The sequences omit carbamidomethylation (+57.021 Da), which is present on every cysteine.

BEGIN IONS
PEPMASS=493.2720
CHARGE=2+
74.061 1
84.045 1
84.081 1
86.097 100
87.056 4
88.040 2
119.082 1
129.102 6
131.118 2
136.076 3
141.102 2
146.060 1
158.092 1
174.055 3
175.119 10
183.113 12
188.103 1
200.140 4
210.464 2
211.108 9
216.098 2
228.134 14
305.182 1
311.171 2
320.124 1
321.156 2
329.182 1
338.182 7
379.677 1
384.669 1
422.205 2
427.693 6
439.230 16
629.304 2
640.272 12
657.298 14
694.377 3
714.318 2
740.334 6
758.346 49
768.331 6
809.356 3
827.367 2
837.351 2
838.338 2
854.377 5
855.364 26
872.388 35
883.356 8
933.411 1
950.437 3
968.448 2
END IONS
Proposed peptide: not identified

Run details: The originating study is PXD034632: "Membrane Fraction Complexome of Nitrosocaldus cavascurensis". Sampled organism(s): Candidatus Nitrosocaldus cavascurensis. Conditions of this sample: material: cell membrane fraction; medium: freshwater medium with 1 mM ammonium chloride and 1 mM pyruvate; setting: bioreactor batch culture at 68 °C, pH 7.0; extract: n-dodecyl-beta-D-maltoside solubilized membrane proteins, blue-native PAGE gel bands. Enzymatic digestion was performed using trypsin. The data come from Q Exactive HF. Fragment peaks have been charge-reduced to 1+ wherever their charge could be determined.